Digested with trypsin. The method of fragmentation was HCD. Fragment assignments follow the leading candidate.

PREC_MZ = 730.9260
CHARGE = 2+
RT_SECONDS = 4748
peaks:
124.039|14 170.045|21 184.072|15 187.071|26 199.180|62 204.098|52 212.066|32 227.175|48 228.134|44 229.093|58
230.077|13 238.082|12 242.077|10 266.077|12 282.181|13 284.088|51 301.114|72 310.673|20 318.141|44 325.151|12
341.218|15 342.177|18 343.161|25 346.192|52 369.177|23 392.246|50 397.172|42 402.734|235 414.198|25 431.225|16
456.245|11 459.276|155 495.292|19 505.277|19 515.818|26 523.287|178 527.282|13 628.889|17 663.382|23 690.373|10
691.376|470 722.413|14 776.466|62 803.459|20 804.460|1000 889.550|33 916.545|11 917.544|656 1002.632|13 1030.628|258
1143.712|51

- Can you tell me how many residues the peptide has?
  Residue count: 11.

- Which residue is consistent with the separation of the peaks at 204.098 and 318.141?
  Spacing 114.043 -> asparagine (N), residue mass 114.043.

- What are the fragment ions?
  204.10 (y2); 318.14 (y3); 431.23 (y4); 392.25 (b1); 523.29 (b2); 691.38 (b4); 804.46 (b5); 917.54 (b6); 1030.63 (b7); 1143.71 (b8); 187.07 (y2-NH3); 301.11 (y3-NH3); 414.20 (y4-NH3); 527.28 (y5-NH3); 505.28 (b2-H2O); 495.29 (a2); 663.38 (a4); 776.47 (a5); 889.55 (a6); 1002.63 (a7); 722.41 (precursor-NH3^2+); 199.18 (LI-CO internal); 227.18 (LI internal); 228.13 (IN internal); 229.09 (NN internal); 282.18 (PAL internal); 341.22 (IIN internal); 342.18 (INN internal)

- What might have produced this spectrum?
  1. (tmtpro)-SMPALIIINNA, 99%

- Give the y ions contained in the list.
  y2, y3 and y4.